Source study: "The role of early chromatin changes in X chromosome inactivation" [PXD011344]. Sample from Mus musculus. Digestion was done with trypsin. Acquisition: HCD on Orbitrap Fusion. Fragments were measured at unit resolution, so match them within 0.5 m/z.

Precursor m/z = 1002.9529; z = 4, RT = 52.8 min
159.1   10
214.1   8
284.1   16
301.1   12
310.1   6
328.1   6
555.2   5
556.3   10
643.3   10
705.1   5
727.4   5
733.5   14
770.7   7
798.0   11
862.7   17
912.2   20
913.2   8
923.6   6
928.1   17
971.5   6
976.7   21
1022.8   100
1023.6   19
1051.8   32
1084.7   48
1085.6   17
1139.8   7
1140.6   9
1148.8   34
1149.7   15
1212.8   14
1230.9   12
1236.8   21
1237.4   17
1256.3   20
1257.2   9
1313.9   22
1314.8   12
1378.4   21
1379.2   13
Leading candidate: WNPETVESPGGVEDSQQCLEVEEGPEREQHQESLR isolated at M+1 (prob. 0.50) / WNPETVESPGGVEDSQQ[Deamidated]CLEVEEGPEREQHQESLR (prob. 0.15) / WNPETVESPGGVEDSQ[Deamidated]QCLEVEEGPEREQHQESLR (prob. 0.10) / WNPETVESPGGVEDSQQCLEVEEGPEREQHQ[Deamidated]ESLR (prob. 0.05)
Peak labels for the leading candidate:
- imm(W), 159.1
- b2-NH3, 284.1
- b2, 301.1
- y11^2, 705.1
- b6, 727.4
- y12^2, 733.5
- y13^2, 798.0
- y14^2, 862.7
- y15^2 or b17-H2O^2, 912.2
- y25^3, 971.5
- y16^2, 976.7
- y27^3, 1022.8
- y28^3, 1051.8
- y18^2, 1084.7
- y19-H2O^2, 1139.8
- y19^2, 1148.8
- y20^2, 1212.8
- y33^3, 1236.8
- y21^2, 1256.3
- y22^2, 1313.9
- y23^2, 1378.4